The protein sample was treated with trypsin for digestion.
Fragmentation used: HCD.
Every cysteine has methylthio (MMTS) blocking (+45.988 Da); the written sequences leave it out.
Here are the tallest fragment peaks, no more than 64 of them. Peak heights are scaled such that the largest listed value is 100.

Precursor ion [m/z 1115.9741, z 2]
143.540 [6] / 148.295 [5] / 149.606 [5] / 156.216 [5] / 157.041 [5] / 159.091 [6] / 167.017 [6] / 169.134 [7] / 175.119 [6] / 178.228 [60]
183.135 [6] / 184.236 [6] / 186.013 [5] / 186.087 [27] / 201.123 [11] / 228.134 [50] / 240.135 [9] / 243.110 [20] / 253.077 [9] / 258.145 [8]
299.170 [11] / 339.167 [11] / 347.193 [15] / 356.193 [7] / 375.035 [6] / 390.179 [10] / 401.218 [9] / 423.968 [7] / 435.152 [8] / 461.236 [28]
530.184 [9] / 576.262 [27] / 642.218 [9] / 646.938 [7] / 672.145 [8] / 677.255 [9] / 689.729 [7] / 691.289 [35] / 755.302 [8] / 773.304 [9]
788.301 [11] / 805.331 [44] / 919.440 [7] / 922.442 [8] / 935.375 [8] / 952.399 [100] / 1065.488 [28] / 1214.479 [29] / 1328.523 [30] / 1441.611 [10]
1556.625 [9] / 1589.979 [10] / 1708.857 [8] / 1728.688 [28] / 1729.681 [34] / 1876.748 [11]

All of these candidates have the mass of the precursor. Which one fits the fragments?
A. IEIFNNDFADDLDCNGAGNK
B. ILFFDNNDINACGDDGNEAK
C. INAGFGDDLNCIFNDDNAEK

C, INAGFGDDLNCIFNDDNAEK. Counting the matched b and y ions gives 1 for A, 3 for B and 15 for C.

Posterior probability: 0.99
Annotation: y8 (952.399), b2 (228.134), y7 (805.331), y6 (691.289), y15 iso1 (1729.681), y11 (1328.523), y10 (1214.479), y9 (1065.488), y4 (461.236), y15 (1728.688), y5 (576.262), int(NA) (186.087), int(NAG) (243.110), y3 (347.193), b4-NH3 (339.167), b3 (299.170), y7-NH3 (788.301), int(NAGF) (390.179), y12 (1441.611), y13 (1556.625), b8-NH3 (773.304), y2-H2O (258.145), int(FGDD) (435.152), y8-NH3 (935.375), b4 (356.193)